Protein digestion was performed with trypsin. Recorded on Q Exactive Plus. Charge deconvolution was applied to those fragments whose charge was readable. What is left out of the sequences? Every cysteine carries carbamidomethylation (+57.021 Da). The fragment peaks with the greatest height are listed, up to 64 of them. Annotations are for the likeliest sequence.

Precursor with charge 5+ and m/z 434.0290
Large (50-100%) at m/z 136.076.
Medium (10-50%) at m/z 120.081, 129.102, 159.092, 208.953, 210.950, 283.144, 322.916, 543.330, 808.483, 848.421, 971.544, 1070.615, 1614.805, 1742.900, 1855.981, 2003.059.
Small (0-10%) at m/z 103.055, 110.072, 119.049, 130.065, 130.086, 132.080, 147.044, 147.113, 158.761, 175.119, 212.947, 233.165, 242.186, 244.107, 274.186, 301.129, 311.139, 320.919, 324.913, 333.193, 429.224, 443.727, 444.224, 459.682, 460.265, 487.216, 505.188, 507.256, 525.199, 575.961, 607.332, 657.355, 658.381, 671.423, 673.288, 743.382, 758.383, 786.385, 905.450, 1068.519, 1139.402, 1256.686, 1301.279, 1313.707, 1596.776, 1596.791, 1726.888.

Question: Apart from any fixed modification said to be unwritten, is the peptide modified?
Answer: No modifications to list.

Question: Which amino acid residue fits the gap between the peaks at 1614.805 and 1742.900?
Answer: The residue matching the gap of 128.095 is lysine (K), residue mass 128.095.

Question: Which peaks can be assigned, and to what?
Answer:
imm H 110.072
imm F 120.081
y1-H2O+ 129.102
y1-NH3+ 130.086
imm Y 136.076
y1+ 147.113
imm W 159.092
internal IK 242.186
internal GW 244.107
a2+ 283.144
internal YH 301.129
b2+ 311.139
y2+ 333.193
internal YHK 429.224
y4+ 543.330
y10++ 657.355
y5+ 671.423
y12++ 743.382
y6+ 808.483
y7+ 971.544
y8+ 1070.615
y9+ 1256.686
y10+ 1313.707
y13-H2O+ 1596.791
y13+ 1614.805
y14+ 1742.900
y15+ 1855.981
y16+ 2003.059

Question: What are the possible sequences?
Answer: YFIKEGDGWVYHKPLWK, probability 0.99